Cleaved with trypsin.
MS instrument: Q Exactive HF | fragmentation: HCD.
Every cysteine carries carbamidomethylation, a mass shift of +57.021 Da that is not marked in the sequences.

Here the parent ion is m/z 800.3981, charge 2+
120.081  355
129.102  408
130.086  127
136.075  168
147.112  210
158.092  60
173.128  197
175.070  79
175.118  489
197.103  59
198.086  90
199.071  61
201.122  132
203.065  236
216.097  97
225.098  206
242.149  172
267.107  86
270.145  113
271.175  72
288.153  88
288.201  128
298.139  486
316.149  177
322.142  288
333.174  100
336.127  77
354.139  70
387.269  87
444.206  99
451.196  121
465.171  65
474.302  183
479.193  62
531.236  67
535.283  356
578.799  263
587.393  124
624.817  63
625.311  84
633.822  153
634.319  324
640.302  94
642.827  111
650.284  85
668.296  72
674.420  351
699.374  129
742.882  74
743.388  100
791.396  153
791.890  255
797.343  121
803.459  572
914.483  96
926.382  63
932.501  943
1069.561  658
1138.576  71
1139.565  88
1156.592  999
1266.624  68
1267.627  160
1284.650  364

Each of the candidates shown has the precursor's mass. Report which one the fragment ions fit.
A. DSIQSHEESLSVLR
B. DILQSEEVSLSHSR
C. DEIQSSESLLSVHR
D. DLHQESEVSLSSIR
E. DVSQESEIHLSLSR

Final answer: A, DSIQSHEESLSVLR.

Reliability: 99%
Identified fragments:
mz,ion
1156.592,y_10
932.501,y_8
1069.561,y_9
803.459,y_7
175.118,y_1
298.139,b_3-H2O
1284.650,y_11
535.283,y_9^2
674.420,y_6
634.319,y_11-NH3^2
578.799,y_10^2
791.890,prec-NH3^2
203.065,b_2
225.098,internal SH
173.128,internal SI-CO
474.302,y_4
316.149,b_3
242.149,internal IQ
1267.627,y_11-NH3
791.396,prec-H2O^2
633.822,y_11-H2O^2
201.122,internal SI
699.374,y_12^2
288.201,y_2
797.343,b_7
642.827,y_11^2
743.388,y_13^2 iso1
444.206,b_4
216.097,internal QS
914.483,y_8-H2O
640.302,a_6
198.086,internal QS-H2O
288.153,a_3
1139.565,y_10-NH3
387.269,y_3
267.107,internal HE
650.284,b_6-H2O
175.070,a_2
336.127,internal SHE-H2O
742.882,y_13^2
271.175,y_2-NH3
668.296,b_6
1138.576,y_10-H2O
354.139,internal SHE
531.236,b_5
926.382,b_8
158.092,y_1-NH3
197.103,internal SH-CO